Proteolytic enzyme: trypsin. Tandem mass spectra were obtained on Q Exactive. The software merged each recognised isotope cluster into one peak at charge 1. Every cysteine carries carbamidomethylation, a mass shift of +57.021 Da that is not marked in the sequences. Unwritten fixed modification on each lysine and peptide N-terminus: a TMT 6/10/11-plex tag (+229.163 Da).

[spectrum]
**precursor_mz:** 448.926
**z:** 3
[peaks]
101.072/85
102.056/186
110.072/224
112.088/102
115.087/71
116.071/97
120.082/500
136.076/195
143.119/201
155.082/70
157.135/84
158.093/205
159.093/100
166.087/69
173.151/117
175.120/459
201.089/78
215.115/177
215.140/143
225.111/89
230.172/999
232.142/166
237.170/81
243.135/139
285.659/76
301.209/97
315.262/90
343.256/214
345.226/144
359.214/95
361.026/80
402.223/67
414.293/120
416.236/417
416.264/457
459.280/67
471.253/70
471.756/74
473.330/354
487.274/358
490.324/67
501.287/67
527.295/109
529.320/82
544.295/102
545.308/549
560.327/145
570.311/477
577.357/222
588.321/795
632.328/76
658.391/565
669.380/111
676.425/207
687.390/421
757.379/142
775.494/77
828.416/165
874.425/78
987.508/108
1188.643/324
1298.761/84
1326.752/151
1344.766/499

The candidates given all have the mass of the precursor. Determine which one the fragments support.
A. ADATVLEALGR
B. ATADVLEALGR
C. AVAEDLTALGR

Chosen: A (ADATVLEALGR).

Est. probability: 99%
Ion assignments: {"y1 +R": 175.120, "y2 +G": 232.142, "y3 +L": 345.226, "y4 +A": 416.264, "y5 +E": 545.308, "y6 +L": 658.391, "b1 +A": 301.209, "b2 +D": 416.236, "b3 +A": 487.274, "b4 +T": 588.321, "b5 +V": 687.390, "y1-NH3": 158.093, "y2-NH3": 215.115, "y5-H2O": 527.295, "b4-H2O": 570.311, "b5-H2O": 669.380, "a3": 459.280, "a4": 560.327, "precursor": 1344.766, "internal EA": 201.089, "internal LE-CO": 215.140, "internal LE": 243.135, "Imm-E": 102.056, "Imm-R-NH3": 112.088, "cleaved tag": 230.172}